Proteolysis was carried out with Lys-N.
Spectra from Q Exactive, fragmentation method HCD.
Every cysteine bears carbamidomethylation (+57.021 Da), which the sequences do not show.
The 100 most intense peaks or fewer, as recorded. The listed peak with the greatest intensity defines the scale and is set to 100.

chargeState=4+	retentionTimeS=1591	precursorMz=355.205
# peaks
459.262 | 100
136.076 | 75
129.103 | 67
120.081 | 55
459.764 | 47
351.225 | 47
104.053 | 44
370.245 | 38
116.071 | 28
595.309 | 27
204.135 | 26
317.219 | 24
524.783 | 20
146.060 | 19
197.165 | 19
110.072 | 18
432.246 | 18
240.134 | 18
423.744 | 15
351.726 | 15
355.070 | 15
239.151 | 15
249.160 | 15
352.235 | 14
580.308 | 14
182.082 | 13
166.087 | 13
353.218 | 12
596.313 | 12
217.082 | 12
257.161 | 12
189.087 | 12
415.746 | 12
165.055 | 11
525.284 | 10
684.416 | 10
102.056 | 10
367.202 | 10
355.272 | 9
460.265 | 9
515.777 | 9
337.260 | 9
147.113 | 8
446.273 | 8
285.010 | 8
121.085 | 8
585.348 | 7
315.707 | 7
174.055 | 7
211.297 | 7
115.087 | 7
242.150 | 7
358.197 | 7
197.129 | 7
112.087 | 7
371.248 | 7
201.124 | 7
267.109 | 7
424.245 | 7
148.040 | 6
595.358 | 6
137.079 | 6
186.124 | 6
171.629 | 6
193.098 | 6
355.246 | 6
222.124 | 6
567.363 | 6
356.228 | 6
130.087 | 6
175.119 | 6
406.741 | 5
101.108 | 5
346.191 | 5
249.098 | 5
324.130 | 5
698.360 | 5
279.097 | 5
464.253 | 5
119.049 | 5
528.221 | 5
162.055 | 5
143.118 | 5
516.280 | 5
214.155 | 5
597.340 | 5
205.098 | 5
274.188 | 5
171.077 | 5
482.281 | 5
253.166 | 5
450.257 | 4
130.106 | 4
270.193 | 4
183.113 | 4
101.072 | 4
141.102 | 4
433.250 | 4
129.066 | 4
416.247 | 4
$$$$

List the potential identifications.
KQIMSEVRSRIA, 0.99

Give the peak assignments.
446.27 -> y4, 351.23 -> y6++, 415.75 -> y7++, 459.26 -> y8++, 524.78 -> y9++, 257.16 -> b2, 370.25 -> b3, 585.35 -> y5-NH3, 684.42 -> y6-NH3, 406.74 -> y7-H2O++, 450.26 -> y8-H2O++, 515.78 -> y9-H2O++, 239.15 -> b2-H2O, 240.13 -> b2-NH3, 120.08 -> b2-H2O++, 352.24 -> b3-H2O, 353.22 -> b3-NH3, 101.11 -> a1, 101.07 -> Imm-Q, 102.06 -> Imm-E, 104.05 -> Imm-M, 112.09 -> Imm-R-NH3, 351.73 -> y6++ 13C, 371.25 -> b3 13C, 416.25 -> y7++ 13C, 459.76 -> y8++ 13C, 460.27 -> y8++ 13C2, 516.28 -> y9-H2O++ 13C, 525.28 -> y9++ 13C

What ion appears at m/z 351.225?
Peak m/z 351.225 -> y6++: the last 6 residues (VRSRIA), charge 2+.

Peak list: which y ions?
y4, y6, y7, y8 and y9.